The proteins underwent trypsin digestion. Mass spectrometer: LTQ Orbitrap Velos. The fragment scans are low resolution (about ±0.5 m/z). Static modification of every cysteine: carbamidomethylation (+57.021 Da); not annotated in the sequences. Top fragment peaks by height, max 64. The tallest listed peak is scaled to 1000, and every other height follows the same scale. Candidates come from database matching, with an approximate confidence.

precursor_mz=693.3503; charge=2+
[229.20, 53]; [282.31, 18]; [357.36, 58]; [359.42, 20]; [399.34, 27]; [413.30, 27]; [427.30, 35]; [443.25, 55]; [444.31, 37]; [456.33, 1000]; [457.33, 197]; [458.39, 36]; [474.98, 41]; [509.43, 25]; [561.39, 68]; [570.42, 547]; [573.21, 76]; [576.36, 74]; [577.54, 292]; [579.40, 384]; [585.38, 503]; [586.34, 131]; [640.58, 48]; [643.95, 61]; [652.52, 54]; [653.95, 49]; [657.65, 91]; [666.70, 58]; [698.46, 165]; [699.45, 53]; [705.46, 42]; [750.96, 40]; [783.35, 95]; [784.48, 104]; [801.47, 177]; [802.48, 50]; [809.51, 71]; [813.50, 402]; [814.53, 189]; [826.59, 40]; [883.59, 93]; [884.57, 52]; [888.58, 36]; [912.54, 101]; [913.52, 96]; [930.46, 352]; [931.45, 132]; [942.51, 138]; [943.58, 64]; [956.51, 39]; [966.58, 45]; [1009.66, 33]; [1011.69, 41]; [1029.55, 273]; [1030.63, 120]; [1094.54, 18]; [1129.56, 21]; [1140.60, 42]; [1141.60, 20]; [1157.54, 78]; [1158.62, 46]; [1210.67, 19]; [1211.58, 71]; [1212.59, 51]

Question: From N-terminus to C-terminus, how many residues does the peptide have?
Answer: The peptide has 12 residues.

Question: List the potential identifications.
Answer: VEQSEDLEPALR, 99%

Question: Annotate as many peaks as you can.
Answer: b2 = 229.20 | b3 = 357.36 | y3 = 359.42 | b4-NH3 = 427.30 | y4 = 456.33 | y4+i = 457.33 | y10-H2O²⁺ = 570.42 | b5 = 573.21 | y10²⁺ = 579.40 | y5 = 585.38 | y5+i = 586.34 | y11²⁺ = 643.95 | y6 = 698.46 | y6+i = 699.45 | b7-H2O = 783.35 | b7-NH3 = 784.48 | b7 = 801.47 | b7+i = 802.48 | y7 = 813.50 | y7+i = 814.53 | b8-H2O = 912.54 | b8 = 930.46 | b8+i = 931.45 | y8 = 942.51 | y8+i = 943.58 | y9 = 1029.55 | y9+i = 1030.63 | y10-NH3 = 1140.60 | y10-NH3+i = 1141.60 | y10 = 1157.54 | y10+i = 1158.62 | b11 = 1211.58 | b11+i = 1212.59

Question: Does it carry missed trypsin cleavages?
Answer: It has none.

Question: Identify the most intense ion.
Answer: That's y4 at m/z 456.33, in other words the last 4 residues (PALR), charge 1+.

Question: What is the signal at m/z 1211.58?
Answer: That's b11 at m/z 1211.58, in other words the first 11 residues (VEQSEDLEPAL), charge 1+.